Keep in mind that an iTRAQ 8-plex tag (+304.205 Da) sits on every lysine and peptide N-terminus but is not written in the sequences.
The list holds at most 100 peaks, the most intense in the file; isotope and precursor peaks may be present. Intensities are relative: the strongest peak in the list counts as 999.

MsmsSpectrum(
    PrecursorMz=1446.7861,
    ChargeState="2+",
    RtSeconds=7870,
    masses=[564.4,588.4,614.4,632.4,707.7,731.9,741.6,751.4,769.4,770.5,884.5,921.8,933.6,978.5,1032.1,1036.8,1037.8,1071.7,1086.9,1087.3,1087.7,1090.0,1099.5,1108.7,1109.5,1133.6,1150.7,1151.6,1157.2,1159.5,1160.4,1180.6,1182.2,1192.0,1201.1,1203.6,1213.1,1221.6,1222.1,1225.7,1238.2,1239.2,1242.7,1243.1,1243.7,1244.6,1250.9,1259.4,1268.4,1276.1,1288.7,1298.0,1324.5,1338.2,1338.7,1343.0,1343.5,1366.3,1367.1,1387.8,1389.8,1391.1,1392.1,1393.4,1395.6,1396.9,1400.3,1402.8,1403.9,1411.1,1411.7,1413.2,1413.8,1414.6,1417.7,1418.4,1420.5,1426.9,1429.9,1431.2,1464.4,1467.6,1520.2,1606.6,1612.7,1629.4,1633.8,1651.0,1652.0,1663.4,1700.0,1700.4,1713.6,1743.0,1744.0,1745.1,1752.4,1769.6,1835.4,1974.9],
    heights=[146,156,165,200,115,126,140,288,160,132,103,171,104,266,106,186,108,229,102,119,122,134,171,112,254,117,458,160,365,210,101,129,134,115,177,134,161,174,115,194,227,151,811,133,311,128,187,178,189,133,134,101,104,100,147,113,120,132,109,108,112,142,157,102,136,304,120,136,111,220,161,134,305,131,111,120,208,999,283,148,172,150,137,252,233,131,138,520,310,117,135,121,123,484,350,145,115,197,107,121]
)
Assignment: IITHPNFN[Deamidated]GNTLDNDIMLIK
Probability: 98%
PTMs: deamidation on N8
Monoisotopic mass: 2891.5676 Da
Intensity explained: 29%
Backbone bonds with an ion: 8 of 19
Taxon: Sus scrofa
Neutral mass: 2891.558 Da
Residues whose order the peaks leave open: I2-T3, H4-N8, G9-N10, T11-D13, I16-L18, I19-K20
Assigned peaks: b8 (1242.7), y12 (1651.0), b13 (1743.0), y7 (1150.7), b13 iso1 (1744.0), y12 iso1 (1652.0), b10 (1413.8), b4-H2O (751.4), y19++ (1238.2), b3 (632.4), b8-NH3 (1225.7), y6 (1036.8), y5 (921.8), b3-H2O (614.4), y7 iso1 (1151.6), y2 (564.4), a4 (741.6), b10 iso1 (1414.6), y6 iso1 (1037.8)

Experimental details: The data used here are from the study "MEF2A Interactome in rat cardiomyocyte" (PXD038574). Sample species: Rattus norvegicus. Sample conditions: strain: Sprague Dawley; material: primary neonatal cardiomyocytes; treatment: anti-Flag immunoprecipitation; medium: DMEM/F12 with 10% fetal bovine serum; mixed conditions: 3 Flag-MEF2A transfected and 3 non-transfected control IPs. Digestion enzyme: trypsin. The instrument in this experiment was Orbitrap Fusion; ions were fragmented by CID. MS2 resolution: low (0.5 m/z tolerance).